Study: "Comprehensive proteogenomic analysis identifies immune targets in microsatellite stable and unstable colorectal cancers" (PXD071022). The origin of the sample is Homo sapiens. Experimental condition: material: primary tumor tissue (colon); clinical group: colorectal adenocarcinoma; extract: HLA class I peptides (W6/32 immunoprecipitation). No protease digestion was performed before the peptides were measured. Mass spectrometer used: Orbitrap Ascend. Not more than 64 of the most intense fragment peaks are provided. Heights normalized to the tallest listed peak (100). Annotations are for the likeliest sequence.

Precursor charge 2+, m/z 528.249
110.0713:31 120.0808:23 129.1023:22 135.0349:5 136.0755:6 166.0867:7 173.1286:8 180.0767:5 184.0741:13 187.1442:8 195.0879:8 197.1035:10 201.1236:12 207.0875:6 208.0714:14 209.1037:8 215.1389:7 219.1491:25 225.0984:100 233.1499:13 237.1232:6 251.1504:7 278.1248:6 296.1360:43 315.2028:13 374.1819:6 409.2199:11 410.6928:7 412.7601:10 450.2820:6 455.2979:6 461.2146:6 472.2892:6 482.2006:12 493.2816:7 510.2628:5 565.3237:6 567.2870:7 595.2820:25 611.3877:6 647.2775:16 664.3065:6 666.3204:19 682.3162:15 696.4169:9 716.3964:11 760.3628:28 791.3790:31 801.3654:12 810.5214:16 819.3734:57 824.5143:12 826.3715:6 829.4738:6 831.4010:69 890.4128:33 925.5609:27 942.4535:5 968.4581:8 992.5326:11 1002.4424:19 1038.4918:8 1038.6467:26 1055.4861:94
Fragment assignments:
y1+ +F	166.09
y2+ +A	237.12
y3+ +H	374.18
y4+ +S	461.21
y6+ +GE	647.28
y7+ +L	760.36
y8+ +A	831.40
y9+ +H	968.46
b2+ +SH	225.10
b3+ +A	296.14
b4+ +L	409.22
b6+ +GE	595.28
b7+ +S	682.32
b8+ +H	819.37
b9+ +A	890.41
b2-H2O+	207.09
b3-H2O+	278.12
b7-H2O+	664.31
b8-H2O+	801.37
a2+	197.10
a6+	567.29
a8+	791.38
p+	1055.49
int HA	209.10
imm(H)	110.07
imm(F)	120.08
Peptide call: SHALGESHAF (confidence 99%)
PTMs: none; Chemical formula: C46H66N14O15; Calculated monoisotopic mass: 1054.4832 Da; Intensity explained: 62%; Bond coverage: 8 of 9; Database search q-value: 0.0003; Protein match: Constitutive coactivator of PPAR-gamma-like protein 2 (FAM120C, Q9NX05); Order not shown by the fragments: G5-E6
Apparently also in the isolation window: FVAKHLKTI, charge 2, m/z 528.83; its peaks: y2+ 233.15, y5+ 611.39, b6+ 696.42, y7+ 810.52, b7+ 824.51, b8+ 925.56